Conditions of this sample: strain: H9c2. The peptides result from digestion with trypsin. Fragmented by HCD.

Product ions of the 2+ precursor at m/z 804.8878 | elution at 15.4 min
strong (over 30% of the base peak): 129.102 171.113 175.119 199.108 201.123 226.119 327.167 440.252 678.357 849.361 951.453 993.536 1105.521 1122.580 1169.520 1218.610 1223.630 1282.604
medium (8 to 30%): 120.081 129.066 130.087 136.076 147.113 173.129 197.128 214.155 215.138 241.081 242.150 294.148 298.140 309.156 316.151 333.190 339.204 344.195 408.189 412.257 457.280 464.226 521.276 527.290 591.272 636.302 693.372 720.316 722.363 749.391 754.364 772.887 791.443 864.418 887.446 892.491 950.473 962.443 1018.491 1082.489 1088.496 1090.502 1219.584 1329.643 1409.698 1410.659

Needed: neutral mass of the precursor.
It is 1607.761 Da, since (m/z − 1.00728) × 2 gives that value.

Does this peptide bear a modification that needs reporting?
Yes. What should be reported: oxidation on M13.

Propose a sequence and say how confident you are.
TPQISMSDIDLNM[Oxidation]K (prob. 99%)

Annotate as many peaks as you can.
1169.520 -> y10, 1105.521 -> y10-CH4SO, 171.113 -> a2, 327.167 -> b3, 951.453 -> y8, 129.102 -> y1-H2O, 1282.604 -> y11, 440.252 -> b4, 1218.610 -> y11-CH4SO, 199.108 -> b2, 408.189 -> y3, 521.276 -> y4, 1082.489 -> y9, 412.257 -> a4, 887.446 -> y8-CH4SO, 1088.496 -> b10, 636.302 -> y5, 294.148 -> y2, 339.204 -> int(PQI), 147.113 -> y1, 754.364 -> y13^2+, 1018.491 -> y9-CH4SO, 772.887 -> p-CH4SO^2+, 1410.659 -> y12, 316.151 -> int(SDI), 749.391 -> y6, 344.195 -> y3-CH4SO, 864.418 -> y7, 309.156 -> b3-H2O, 130.087 -> y1-NH3, 722.363 -> y13-CH4SO^2+, 457.280 -> y4-CH4SO, 298.140 -> int(SDI-H2O)

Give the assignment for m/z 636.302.
Peak at m/z 636.302, assigned y5: the last 5 residues (DLNMK), charge 1+.

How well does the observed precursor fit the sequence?
Taking 804.8840 as the calculated m/z, the error equals +4.7 ppm.

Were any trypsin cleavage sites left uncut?
It has none.